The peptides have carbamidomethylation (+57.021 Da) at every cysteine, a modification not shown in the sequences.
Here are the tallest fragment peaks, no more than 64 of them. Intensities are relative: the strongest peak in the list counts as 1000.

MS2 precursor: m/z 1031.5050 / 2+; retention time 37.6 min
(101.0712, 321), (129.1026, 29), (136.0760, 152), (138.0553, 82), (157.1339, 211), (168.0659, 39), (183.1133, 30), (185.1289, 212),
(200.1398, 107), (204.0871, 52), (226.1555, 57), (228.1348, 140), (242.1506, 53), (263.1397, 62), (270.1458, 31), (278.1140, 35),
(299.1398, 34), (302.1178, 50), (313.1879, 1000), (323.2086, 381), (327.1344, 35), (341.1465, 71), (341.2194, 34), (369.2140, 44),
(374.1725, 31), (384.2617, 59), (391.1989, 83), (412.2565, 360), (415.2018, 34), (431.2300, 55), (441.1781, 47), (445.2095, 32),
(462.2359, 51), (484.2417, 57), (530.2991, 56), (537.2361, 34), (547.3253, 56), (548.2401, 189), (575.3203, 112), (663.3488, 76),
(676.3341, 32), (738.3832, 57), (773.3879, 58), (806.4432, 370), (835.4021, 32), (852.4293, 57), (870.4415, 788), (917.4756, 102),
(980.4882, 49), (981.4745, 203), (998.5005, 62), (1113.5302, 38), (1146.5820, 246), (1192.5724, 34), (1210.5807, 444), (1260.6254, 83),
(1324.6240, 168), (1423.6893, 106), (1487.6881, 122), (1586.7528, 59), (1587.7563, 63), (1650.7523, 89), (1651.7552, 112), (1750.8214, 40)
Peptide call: AIQVYYNPDQPPKP(+15.99)GMID - about even, 50%; or AIQVYYNPDQPPKPGM(+15.99)ID - about even, 45%
From protein: Fibrinogen gamma chain (Fgg, Q8VCM7); Organism: Mus musculus; Neutral mass: 2060.995 Da
Marked peaks, assuming the first: 101.0712 -> imm. Q, 136.0760 -> imm. Y, 157.1339 -> a2, 185.1289 -> b2, 200.1398 -> int. QV-CO, 226.1555 -> int. PK, 228.1348 -> int. QV, 242.1506 -> int. IQ, 263.1397 -> int. VY, 278.1140 -> int. YN, 299.1398 -> int. YY-CO, 302.1178 -> int. P(+15.99)GM, 313.1879 -> b3, 323.2086 -> int. PPK, 327.1344 -> int. YY, 341.1465 -> int. PDQ, 341.2194 -> int. IQV, 384.2617 -> a4, 391.1989 -> int. QVY, 412.2565 -> b4, 415.2018 -> int. P(+15.99)GMI, 441.1781 -> int. YYN, 547.3253 -> a5, 548.2401 -> y5, 575.3203 -> b5, 663.3488 -> int. PDQPPK, 676.3341 -> y6, 738.3832 -> b6, 773.3879 -> y7, 835.4021 -> b7-NH3, 852.4293 -> b7, 870.4415 -> y8, 980.4882 -> y9-H2O, 981.4745 -> y9-NH3, 998.5005 -> y9, 1113.5302 -> y10, 1192.5724 -> b10, 1210.5807 -> y11, 1324.6240 -> y12, 1487.6881 -> y13, 1650.7523 -> y14, 1651.7552 -> y14 iso1

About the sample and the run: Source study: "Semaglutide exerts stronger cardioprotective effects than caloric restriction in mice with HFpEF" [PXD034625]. The sample under study is from Mus musculus. Sample conditions: material: blood plasma. The proteins underwent trypsin digestion. Ions fragmented via HCD.